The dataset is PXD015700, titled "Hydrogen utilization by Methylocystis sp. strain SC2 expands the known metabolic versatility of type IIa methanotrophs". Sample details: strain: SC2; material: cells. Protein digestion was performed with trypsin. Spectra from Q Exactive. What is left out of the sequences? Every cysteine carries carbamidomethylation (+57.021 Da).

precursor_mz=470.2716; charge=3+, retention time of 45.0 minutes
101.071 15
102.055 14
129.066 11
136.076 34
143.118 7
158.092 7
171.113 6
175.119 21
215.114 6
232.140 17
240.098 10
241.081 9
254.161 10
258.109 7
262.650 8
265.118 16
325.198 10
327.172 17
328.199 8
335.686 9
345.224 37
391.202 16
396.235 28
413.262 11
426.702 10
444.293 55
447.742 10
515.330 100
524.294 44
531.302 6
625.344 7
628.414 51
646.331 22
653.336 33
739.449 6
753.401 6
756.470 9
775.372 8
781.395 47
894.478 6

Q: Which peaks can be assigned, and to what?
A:
- 101.071: immonium Q
- 102.055: immonium E
- 143.118: int AV-CO
- 158.092: y1-NH3
- 171.113: int AV
- 175.119: y1
- 215.114: y2-NH3
- 232.140: y2
- 240.098: int QE-H2O
- 254.161: b2
- 258.109: int QE
- 262.650: b5^2
- 325.198: b3
- 327.172: b6^2
- 328.199: y3-NH3
- 345.224: y3
- 391.202: b7^2
- 396.235: b4
- 444.293: y4
- 447.742: b8^2
- 515.330: y5
- 524.294: b5
- 625.344: a6
- 628.414: y6
- 653.336: b6
- 739.449: y7-NH3
- 753.401: a7
- 756.470: y7
- 781.395: b7
- 894.478: b8

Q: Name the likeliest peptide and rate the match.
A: RPAAQEQLAVLGR - 99%

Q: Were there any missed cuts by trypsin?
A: No site was missed.

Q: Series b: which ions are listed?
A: b2, b3, b4, b5, b6, b7 and b8.

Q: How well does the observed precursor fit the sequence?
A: Calculated m/z 470.2722 implies an error of -1.2 ppm.

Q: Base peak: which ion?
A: It is y5 at m/z 515.330: the last 5 residues (AVLGR), charge 1+.